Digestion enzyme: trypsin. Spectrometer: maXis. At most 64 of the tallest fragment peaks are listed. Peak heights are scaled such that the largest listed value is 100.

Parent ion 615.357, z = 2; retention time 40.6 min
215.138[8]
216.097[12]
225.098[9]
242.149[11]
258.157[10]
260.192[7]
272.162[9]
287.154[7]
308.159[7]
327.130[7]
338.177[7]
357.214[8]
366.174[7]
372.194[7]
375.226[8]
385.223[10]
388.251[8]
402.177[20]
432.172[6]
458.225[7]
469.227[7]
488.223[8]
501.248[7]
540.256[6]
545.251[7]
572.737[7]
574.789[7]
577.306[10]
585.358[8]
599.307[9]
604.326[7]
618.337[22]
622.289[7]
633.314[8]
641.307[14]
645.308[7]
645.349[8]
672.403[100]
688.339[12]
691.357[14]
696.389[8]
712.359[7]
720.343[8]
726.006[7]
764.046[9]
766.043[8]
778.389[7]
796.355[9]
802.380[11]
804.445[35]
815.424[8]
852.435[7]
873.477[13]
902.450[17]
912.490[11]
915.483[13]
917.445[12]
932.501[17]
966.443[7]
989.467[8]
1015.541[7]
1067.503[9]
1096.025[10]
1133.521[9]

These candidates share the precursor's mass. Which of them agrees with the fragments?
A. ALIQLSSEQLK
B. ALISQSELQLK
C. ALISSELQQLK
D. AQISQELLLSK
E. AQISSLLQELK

A: ALIQLSSEQLK.

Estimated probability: 0.99
Fragment annotation: 260.192 [y2]; 388.251 [y3]; 604.326 [y5]; 691.357 [y6]; 696.389 [b7-NH3]; 804.445 [y7]; 915.483 [y8-NH3]; 932.501 [y8]